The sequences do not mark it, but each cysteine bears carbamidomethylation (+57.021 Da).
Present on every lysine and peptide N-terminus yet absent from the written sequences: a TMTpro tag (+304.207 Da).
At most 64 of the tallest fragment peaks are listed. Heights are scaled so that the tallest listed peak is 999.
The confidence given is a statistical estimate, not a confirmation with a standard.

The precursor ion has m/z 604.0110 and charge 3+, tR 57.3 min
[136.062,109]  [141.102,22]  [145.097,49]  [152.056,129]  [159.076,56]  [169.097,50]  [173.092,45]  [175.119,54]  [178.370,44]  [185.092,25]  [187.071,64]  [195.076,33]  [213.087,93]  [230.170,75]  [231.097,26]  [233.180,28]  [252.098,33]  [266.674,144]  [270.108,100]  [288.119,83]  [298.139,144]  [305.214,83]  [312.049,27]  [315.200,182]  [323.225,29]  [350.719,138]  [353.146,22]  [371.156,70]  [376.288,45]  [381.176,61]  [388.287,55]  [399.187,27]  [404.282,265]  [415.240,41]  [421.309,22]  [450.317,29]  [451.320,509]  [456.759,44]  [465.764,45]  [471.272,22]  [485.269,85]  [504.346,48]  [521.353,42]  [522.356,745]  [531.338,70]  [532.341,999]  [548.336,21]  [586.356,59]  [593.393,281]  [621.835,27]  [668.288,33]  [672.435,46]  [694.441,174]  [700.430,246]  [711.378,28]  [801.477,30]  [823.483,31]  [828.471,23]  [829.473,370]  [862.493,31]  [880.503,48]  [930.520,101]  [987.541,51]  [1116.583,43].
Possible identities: {"VQPAETGETAAK": 0.99}
PTMs: only the fixed ones
Chemical formula: C66[13C]14H134N16[15N]4O26
Calculated mass: 1809.0129 Da
Matched intensity: 73%
Source protein: Glutamate-rich protein 5 (Erich5, Q8K0S2)
Position in protein: 291-302
Species: Mus musculus
Observed mass: 1809.011 Da
Order not shown by the fragments: P3-A4
Matched peaks:
int PA-CO	141.102
int TA-CO	145.097
int TG	159.076
int PA	169.097
int TA	173.092
int GE	187.071
int ET-H2O	213.087
int ET	231.097
int ETG-H2O	270.108
int ETG	288.119
int PAE	298.139
cleaved tag	305.214
a1	376.288
int PAET	399.187
b1	404.282
y1	451.320
a2	504.346
y2	522.356
b2	532.341
y3	593.393
a4	672.435
y4	694.441
b4	700.430
a5	801.477
y5	823.483
b5	829.473
y6-H2O	862.493
y6	880.503
b6	930.520
b7	987.541
b8	1116.583

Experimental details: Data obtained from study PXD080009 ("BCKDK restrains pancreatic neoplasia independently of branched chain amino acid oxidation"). The sample was taken from Mus musculus. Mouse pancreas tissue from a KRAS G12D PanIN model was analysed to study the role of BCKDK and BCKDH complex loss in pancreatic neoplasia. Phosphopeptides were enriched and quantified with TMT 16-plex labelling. The sample: material: pancreas tissue; extract: phosphopeptide enrichment (Fe-NTA). enzyme=trypsin. Instrument used: Orbitrap Fusion Lumos. Fragmentation used: HCD.